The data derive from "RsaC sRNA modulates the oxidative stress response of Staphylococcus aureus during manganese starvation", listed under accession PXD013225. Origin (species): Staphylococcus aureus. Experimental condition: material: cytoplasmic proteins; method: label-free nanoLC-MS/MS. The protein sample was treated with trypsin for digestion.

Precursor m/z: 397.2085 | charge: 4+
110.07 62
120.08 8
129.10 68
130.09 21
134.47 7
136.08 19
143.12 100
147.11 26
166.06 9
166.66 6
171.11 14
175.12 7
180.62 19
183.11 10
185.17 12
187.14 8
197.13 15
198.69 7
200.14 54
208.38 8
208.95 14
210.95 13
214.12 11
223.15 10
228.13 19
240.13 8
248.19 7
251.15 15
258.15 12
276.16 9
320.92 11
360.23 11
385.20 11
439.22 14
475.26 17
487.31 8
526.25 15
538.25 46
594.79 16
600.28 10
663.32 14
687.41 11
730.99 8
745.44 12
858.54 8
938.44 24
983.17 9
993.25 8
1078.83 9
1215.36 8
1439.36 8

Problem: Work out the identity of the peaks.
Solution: [(147.11, "y1 +K"), (276.16, "y2 +E"), (439.22, "y3 +Y"), (526.25, "y4 +S"), (663.32, "y5 +H"), (938.44, "y7 +FQ"), (538.25, "y8(2+) +H"), (594.79, "y9(2+) +I"), (171.11, "b2 +AV"), (129.10, "y1-H2O"), (130.09, "y1-NH3"), (258.15, "y2-H2O"), (143.12, "a2"), (200.14, "internal NL-CO"), (214.12, "internal VN"), (223.15, "internal IH-CO"), (228.13, "internal NL"), (251.15, "internal IH"), (110.07, "immonium H"), (120.08, "immonium F"), (136.08, "immonium Y")]

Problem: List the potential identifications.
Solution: AVNLIHFQHSYEK
Certainty: firm

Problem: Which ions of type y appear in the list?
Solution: y1, y2, y3, y4, y5, y7, y8 and y9.

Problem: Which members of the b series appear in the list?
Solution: b2.